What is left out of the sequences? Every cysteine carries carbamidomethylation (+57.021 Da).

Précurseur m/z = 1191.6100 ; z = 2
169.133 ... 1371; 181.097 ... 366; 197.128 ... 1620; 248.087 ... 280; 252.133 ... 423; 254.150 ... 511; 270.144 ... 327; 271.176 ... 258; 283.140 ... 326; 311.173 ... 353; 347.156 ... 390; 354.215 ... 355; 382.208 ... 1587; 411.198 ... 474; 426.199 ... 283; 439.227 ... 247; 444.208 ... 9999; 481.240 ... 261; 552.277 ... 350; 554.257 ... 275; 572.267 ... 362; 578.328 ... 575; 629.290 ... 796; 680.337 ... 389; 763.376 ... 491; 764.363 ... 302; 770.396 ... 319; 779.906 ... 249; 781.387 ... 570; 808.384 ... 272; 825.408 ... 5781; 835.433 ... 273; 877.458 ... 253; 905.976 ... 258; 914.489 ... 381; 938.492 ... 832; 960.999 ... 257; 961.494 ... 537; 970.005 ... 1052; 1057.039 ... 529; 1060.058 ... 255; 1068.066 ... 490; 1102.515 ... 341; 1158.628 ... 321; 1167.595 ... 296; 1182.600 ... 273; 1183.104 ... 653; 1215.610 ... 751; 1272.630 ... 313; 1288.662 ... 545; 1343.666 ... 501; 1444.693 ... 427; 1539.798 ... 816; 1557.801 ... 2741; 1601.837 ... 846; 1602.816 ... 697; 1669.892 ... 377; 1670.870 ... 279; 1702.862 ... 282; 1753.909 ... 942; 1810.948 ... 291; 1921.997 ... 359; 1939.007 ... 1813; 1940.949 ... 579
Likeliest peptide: PTAPNAQTPSHLGATLPVGQPVGGD, probability 0.99
Theoretical neutral mass: 2381.1975 Da; Share of listed intensity explained: 89%; Protein match: SHC-transforming protein 1 (SHC1, P29353); Observed mass: 2381.205 Da; Order taken from the database: P1-A3, P4-N5, P9-H11, P17-V18, G23-D25
Ion assignments:
| m/z | ion |
|---|---|
| 248.087 | y3 +GGD |
| 347.156 | y4 +V |
| 444.208 | y5 +P |
| 572.267 | y6 +Q |
| 629.290 | y7 +G |
| 825.408 | y9 +PV |
| 938.492 | y10 +L |
| 1167.595 | y13 +GAT |
| 1601.837 | y17 |
| 1702.862 | y18 +T |
| 1057.039 | y22^2 |
| 270.144 | b3 +PTA |
| 481.240 | b5 +PN |
| 552.277 | b6 +A |
| 680.337 | b7 +Q |
| 781.387 | b8 +T |
| 1102.515 | b11 +PSH |
| 1215.610 | b12 +L |
| 1272.630 | b13 +G |
| 1343.666 | b14 +A |
| 1557.801 | b16 +TL |
| 1753.909 | b18 +PV |
| 877.458 | b18^2 |
| 1810.948 | b19 +G |
| 905.976 | b19^2 |
| 1939.007 | b20 +Q |
| 970.005 | b20^2 |
| 1068.066 | b22^2 +PV |
| 426.199 | y5-H2O |
| 554.257 | y6-H2O |
| 808.384 | y9-NH3 |
| 181.097 | b2-H2O |
| 252.133 | b3-H2O |
| 763.376 | b8-H2O |
| 764.363 | b8-NH3 |
| 1539.798 | b16-H2O |
| 770.396 | b16-H2O^2 |
| 1921.997 | b20-NH3 |
| 960.999 | b20-H2O^2 |
| 961.494 | b20-NH3^2 |
| 1182.600 | p-H2O^2 |
| 1183.104 | p-NH3^2 |
| 169.133 | int PV-CO |
| 197.128 | int PV |
| 254.150 | int PVG |
| 283.140 | int APN |
| 311.173 | int PVGG |
| 382.208 | int PVGQ |
| 411.198 | int PNAQ |
| 578.328 | int PVGQPV |

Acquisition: Biological source: Homo sapiens. Fragmentation was carried out by HCD.